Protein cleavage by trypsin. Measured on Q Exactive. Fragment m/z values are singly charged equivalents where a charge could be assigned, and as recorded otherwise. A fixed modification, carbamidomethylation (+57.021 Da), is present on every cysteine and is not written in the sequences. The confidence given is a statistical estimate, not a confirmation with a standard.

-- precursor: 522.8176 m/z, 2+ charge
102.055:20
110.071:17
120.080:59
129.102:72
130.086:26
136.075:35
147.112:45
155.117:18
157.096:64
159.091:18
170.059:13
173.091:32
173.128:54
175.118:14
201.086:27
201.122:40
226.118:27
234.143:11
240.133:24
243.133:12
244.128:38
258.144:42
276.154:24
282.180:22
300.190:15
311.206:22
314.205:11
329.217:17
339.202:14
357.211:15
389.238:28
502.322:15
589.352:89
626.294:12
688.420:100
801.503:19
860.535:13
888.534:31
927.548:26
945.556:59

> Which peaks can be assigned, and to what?
102.055 -> imm. E; 129.102 -> a2; 130.086 -> y1-17; 147.112 -> y1; 157.096 -> b2; 173.128 -> internal SL-28; 201.122 -> internal SL; 226.118 -> b3-18; 243.133 -> internal LE; 244.128 -> b3; 258.144 -> y2-18; 276.154 -> y2; 282.180 -> internal SLV-18; 300.190 -> internal SLV; 314.205 -> internal SLL; 329.217 -> a4; 339.202 -> b4-18; 357.211 -> b4; 389.238 -> y3; 502.322 -> y4; 589.352 -> y5; 688.420 -> y6; 801.503 -> y7; 888.534 -> y8; 927.548 -> y9-18; 945.556 -> y9

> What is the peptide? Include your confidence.
VGSLVSLLEK - 0.99

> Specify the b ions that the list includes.
b2, b3 and b4.

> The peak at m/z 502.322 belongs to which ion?
What appears at m/z 502.322 is y4, namely the last 4 residues (LLEK), charge 1+.

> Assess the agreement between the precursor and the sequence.
The computed m/z is 522.8186; the error is therefore -1.9 ppm.

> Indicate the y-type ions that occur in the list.
y1, y2, y3, y4, y5, y6, y7, y8 and y9.